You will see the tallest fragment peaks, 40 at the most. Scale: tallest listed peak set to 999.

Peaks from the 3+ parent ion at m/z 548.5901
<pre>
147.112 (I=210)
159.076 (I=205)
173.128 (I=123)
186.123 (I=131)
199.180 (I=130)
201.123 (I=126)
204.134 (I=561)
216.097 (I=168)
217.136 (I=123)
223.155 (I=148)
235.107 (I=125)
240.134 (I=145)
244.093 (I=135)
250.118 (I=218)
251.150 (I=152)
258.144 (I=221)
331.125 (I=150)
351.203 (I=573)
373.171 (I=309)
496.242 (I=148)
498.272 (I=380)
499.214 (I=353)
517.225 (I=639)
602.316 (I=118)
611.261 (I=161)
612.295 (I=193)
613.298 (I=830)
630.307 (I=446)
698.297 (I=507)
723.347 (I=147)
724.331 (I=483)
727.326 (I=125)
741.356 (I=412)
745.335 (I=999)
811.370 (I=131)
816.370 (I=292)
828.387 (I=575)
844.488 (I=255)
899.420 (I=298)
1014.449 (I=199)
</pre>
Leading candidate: KEDGSIDASQDFFGK
Posterior probability: 99%
Runners-up: none
Precursor mass error: +0.6 ppm | Bonds covered: 12 of 14 | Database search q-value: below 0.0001 | Protein match: Asparagine--tRNA ligase (asnS, Q6MP15) | Position in protein: 238-252 | Organism: Bdellovibrio bacteriovorus | Measured neutral mass: 1642.748 Da | Order taken from the database: K1-E2, G4-S5
Peak labels:
<pre>
147.112 (I=210) <y1>
159.076 (I=205) <internal AS>
173.128 (I=123) <internal SI-CO>
186.123 (I=131) <y2-H2O>
199.180 (I=130) <n/a>
201.123 (I=126) <internal SI>
204.134 (I=561) <y2>
216.097 (I=168) <internal SQ>
217.136 (I=123) <n/a>
223.155 (I=148) <n/a>
235.107 (I=125) <n/a>
240.134 (I=145) <b2-H2O>
244.093 (I=135) <internal QD>
250.118 (I=218) <n/a>
251.150 (I=152) <n/a>
258.144 (I=221) <b2>
331.125 (I=150) <internal SQD>
351.203 (I=573) <y3>
373.171 (I=309) <b3>
496.242 (I=148) <n/a>
498.272 (I=380) <y4>
499.214 (I=353) <b5-H2O>
517.225 (I=639) <b5>
602.316 (I=118) <a6>
611.261 (I=161) <n/a>
612.295 (I=193) <b6-H2O>
613.298 (I=830) <y5>
630.307 (I=446) <b6>
698.297 (I=507) <n/a>
723.347 (I=147) <y6-H2O>
724.331 (I=483) <y6-NH3>
727.326 (I=125) <b7-H2O>
741.356 (I=412) <y6>
745.335 (I=999) <b7>
811.370 (I=131) <n/a>
816.370 (I=292) <b8>
828.387 (I=575) <y7>
844.488 (I=255) <n/a>
899.420 (I=298) <y8>
1014.449 (I=199) <y9>
</pre>

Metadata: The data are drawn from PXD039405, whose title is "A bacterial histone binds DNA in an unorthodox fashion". Recorded for this sample: organism: Bdellovibrio bacteriovorus; material: cells; extract: whole cell extract; method: Q Exactive, HCD, 120 min gradient. Protein cleavage by trypsin. The spectra were recorded with HCD fragmentation.